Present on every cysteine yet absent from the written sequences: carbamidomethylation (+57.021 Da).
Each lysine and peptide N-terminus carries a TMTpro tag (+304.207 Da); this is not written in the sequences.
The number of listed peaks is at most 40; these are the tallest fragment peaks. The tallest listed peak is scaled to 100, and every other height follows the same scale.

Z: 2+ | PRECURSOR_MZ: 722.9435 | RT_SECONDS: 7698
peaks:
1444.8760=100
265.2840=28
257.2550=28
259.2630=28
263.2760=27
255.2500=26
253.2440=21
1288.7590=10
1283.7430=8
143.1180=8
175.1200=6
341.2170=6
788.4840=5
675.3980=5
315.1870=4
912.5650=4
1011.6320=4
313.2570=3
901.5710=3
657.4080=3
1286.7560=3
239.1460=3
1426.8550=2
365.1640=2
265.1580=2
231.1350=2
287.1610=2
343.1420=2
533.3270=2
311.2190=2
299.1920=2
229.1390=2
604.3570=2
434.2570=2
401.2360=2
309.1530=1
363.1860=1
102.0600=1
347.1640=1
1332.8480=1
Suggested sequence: EVAALLQAGIR
Confidence in the match: 90%
Chemical formula: C58[13C]7H114N16[15N]2O18 | Calculated mass: 1443.8734 Da | Intensity explained: 37% | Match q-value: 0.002 | Measured neutral mass: 1443.872 Da | Residues whose order the peaks leave open: Q7-I10
Assigned peaks: y1 175.1200, b1 434.2570, b2 533.3270, b3 604.3570, y6 657.4080, b4 675.3980, b5 788.4840, b6 901.5710, y9 912.5650, y10 1011.6320, parent 1444.8760

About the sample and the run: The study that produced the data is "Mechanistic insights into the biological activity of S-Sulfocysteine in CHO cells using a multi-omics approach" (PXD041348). The material is from Cricetulus griseus. Experimental condition: run type: fraction series; strain: CHO-K1 GS; material: cells; extract: tryptic peptides, high pH reversed-phase fraction; fraction: fraction 3. The protease used was trypsin. Source instrument: timsTOF Pro.